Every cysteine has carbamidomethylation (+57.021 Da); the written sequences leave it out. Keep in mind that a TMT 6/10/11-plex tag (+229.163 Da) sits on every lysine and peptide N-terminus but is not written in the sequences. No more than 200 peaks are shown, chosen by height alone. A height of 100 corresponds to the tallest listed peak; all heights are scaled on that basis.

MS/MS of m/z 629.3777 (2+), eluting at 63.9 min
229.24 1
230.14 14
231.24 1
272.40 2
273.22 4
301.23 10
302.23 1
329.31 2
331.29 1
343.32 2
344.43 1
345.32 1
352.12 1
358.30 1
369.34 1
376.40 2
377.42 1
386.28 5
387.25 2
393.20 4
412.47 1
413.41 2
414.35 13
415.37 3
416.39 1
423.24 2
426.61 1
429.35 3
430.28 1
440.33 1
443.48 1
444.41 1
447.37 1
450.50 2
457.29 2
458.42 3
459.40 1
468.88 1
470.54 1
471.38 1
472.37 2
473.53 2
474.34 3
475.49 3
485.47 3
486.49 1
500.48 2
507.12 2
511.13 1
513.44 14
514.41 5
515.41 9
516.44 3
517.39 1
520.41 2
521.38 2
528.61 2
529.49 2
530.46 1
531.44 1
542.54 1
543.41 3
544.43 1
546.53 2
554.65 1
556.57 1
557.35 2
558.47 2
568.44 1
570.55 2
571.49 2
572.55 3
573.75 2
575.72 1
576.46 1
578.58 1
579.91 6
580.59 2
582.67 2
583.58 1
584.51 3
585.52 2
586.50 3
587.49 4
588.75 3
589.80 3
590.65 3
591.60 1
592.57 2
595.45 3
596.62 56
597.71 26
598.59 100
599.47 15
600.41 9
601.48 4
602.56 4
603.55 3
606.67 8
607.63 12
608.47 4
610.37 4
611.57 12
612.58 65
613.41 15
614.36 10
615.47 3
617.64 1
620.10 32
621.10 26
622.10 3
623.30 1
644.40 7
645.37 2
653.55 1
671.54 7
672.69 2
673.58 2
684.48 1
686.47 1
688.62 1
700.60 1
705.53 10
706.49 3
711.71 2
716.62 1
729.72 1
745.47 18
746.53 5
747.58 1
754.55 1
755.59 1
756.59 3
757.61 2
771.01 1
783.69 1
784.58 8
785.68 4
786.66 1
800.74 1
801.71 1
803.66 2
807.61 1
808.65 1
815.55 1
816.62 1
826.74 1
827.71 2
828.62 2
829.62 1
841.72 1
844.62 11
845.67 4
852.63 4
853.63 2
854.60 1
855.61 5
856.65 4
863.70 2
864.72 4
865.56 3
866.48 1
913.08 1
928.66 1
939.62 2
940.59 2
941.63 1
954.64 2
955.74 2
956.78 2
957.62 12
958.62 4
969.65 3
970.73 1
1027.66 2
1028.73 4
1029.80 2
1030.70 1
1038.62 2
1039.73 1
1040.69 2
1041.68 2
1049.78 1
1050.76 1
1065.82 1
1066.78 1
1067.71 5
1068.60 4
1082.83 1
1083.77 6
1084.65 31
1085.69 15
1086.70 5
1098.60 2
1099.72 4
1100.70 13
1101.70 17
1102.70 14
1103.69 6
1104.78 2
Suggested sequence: ALVTGIANNR
Probability: 0.99
Lower-ranked matches: none close
PTMs: only the fixed ones; Chemical formula: C51[13C]4H97N16[15N]O16; Mass error: +0.4 ppm; Bond coverage: 9 of 9; Neutral mass: 1256.741 Da
Peak assignments: 474.34 (y4); 644.40 (y6); 745.47 (y7); 844.62 (y8); 957.62 (y9); 301.23 (b1); 414.35 (b2); 513.44 (b3); 671.54 (b5); 784.58 (b6); 855.61 (b7); 969.65 (b8); 1083.77 (b9); 939.62 (y9-H2O); 273.22 (a1); 485.47 (a3); 586.50 (a4); 756.59 (a6); 620.10 (prec-H2O++); 415.37 (b2 13C); 514.41 (b3 13C); 645.37 (y6 13C); 672.69 (b5 13C); 746.53 (y7 13C); 785.68 (b6 13C); 845.67 (y8 13C); 940.59 (y9-H2O 13C); 958.62 (y9 13C); 970.73 (b8 13C)

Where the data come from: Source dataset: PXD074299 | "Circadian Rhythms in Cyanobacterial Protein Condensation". The biological source of the sample is Synechococcus elongatus PCC 7942 = FACHB-805. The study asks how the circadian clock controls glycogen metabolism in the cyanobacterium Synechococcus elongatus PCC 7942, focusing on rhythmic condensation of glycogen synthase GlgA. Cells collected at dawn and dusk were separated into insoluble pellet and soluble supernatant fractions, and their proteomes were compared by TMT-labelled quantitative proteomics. Conditions of this sample: strain: PCC 7942; time: dusk; extract: insoluble pellet fraction. The protease used was trypsin. The spectra come from Orbitrap Fusion Lumos, and fragmentation was by CID. MS2 resolution: low (0.5 m/z tolerance).